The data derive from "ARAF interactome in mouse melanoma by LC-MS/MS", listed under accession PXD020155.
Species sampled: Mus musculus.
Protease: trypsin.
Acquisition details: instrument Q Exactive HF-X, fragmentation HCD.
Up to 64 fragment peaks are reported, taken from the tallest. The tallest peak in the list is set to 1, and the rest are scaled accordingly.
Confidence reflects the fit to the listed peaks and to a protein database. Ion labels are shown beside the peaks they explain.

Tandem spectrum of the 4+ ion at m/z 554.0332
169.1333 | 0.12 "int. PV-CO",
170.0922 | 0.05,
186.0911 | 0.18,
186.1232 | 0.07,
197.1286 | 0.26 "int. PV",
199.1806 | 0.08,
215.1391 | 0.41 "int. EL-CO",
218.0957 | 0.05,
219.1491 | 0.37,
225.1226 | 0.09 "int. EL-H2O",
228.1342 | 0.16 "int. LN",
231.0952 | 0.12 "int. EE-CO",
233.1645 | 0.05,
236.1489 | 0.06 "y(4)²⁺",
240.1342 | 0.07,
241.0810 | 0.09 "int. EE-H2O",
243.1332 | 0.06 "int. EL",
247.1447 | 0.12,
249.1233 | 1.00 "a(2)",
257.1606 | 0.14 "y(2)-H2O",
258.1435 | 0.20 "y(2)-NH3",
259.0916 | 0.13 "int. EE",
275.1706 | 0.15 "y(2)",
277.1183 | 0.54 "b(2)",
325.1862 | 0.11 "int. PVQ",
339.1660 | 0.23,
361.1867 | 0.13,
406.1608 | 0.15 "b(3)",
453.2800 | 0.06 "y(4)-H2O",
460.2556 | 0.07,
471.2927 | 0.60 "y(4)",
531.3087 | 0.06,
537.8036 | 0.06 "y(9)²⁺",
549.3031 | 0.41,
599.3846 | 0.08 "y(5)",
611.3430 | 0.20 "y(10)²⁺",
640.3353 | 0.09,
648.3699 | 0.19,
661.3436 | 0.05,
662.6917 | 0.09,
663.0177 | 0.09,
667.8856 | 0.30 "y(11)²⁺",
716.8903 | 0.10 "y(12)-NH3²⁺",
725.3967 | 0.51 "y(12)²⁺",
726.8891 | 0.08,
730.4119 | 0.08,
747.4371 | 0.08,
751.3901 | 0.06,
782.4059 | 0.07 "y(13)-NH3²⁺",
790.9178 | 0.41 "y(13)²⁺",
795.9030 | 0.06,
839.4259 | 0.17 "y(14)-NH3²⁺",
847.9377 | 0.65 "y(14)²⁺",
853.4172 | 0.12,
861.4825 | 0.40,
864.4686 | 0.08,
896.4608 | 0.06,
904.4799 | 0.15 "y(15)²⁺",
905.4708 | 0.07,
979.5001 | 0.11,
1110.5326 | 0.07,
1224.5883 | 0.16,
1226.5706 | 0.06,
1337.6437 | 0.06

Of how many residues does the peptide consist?
The peptide has 18 residues.

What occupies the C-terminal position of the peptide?
K, that is, lysine.

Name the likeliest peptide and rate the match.
#1 FEELNMDLFRSTMKPVQK (prob. 0.99)
Another precursor seems to contribute: FVNVVPTFGK (2+, m/z 554.31): 247.14 is b(2), 361.19 is b(3), 460.26 is b(4), 549.30 is y(5), 648.37 is y(6), 747.44 is y(7), 861.48 is y(8)